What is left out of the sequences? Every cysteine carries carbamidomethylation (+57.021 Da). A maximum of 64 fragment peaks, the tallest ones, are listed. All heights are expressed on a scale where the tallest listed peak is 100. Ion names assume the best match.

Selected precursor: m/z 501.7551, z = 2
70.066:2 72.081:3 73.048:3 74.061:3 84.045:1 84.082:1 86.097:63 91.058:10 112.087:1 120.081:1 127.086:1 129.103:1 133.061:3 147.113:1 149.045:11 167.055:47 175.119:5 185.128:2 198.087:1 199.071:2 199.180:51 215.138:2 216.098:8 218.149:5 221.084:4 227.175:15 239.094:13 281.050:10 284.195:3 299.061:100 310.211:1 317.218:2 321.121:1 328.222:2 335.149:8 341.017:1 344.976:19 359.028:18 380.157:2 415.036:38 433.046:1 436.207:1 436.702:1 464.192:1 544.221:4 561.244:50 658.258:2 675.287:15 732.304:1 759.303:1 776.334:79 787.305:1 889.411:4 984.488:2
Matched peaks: y1 +R = 175.12, y2 +C = 335.15, y3 +E = 464.19, y4 +P = 561.24, y5 +N = 675.29, y6 +T = 776.33, y7 +I = 889.41, b2 +LI = 227.18, b3 +T = 328.22, y4-NH3 = 544.22, y5-NH3 = 658.26, y6-NH3 = 759.30, y6-NH3++ = 380.16, y7-H2O++ = 436.21, y7-NH3++ = 436.70, b3-H2O = 310.21, a2 = 199.18, internal-TN-H2O = 198.09, internal-IT = 215.14, internal-TN = 216.10, P immonium = 70.07, T immonium = 74.06, E-H2O immonium = 84.05, L/I immonium = 86.10, R-NH3 immonium = 112.09
Ranked matches:
#1 LITNPECR (confidence 99%)
PTMs: only the fixed ones
Elemental formula: C41H71N13O14S
Theoretical neutral mass: 1001.4964 Da
Precursor mass error: -0.8 ppm
Precursor neutral mass: 1001.496 Da

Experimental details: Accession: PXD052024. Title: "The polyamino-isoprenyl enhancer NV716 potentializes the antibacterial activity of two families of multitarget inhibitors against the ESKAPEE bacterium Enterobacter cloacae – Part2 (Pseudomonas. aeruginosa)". The biological source of the sample is Pseudomonas aeruginosa BWHPSA046. Sample conditions: strain: PAO1; material: total cell lysate; extract: streptavidin enrichment of desthiobiotin-clicked proteins. Digested with trypsin. MS instrument: Q Exactive Plus. These are deconvoluted peaks, so an ion of higher charge, the precursor included, can appear at its 1+ m/z.